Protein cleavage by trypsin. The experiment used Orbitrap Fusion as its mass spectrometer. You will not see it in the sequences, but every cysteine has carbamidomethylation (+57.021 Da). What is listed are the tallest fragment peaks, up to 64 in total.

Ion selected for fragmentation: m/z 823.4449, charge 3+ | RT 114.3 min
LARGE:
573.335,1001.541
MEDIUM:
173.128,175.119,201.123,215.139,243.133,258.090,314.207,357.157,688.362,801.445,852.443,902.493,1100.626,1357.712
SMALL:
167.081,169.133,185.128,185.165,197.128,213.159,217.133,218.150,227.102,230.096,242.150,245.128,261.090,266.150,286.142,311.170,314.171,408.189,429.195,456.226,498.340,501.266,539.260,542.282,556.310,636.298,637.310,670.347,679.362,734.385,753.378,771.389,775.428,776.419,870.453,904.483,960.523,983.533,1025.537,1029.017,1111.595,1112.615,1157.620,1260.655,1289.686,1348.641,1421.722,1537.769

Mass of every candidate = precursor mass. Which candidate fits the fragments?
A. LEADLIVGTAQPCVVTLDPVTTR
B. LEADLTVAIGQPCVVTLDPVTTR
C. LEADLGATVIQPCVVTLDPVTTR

It is C, LEADLGATVIQPCVVTLDPVTTR. b and y ions matched: 15 for A, 15 for B and 18 for C.

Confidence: 0.90
Peak labels: 175.119 -> y1; 573.335 -> y5; 688.362 -> y6; 801.445 -> y7; 902.493 -> y8; 1100.626 -> y10; 1260.655 -> y11; 1357.712 -> y12; 679.362 -> y12^2; 243.133 -> b2; 314.171 -> b3; 429.195 -> b4; 542.282 -> b5; 670.347 -> b7; 771.389 -> b8; 870.453 -> b9; 983.533 -> b10; 1111.595 -> b11; 556.310 -> y5-17; 734.385 -> y13-18^2; 753.378 -> b8-18; 852.443 -> b9-18; 215.139 -> a2; 169.133 -> internal-PV-28; 173.128 -> internal-TV-28; 185.165 -> internal-VI-28; 197.128 -> internal-PV; 201.123 -> internal-TV; 213.159 -> internal-VI; 230.096 -> internal-PC-28; 242.150 -> internal-IQ; 258.090 -> internal-PC; 286.142 -> internal-DLG; 314.207 -> internal-TVI; 357.157 -> internal-PCV; 456.226 -> internal-PCVV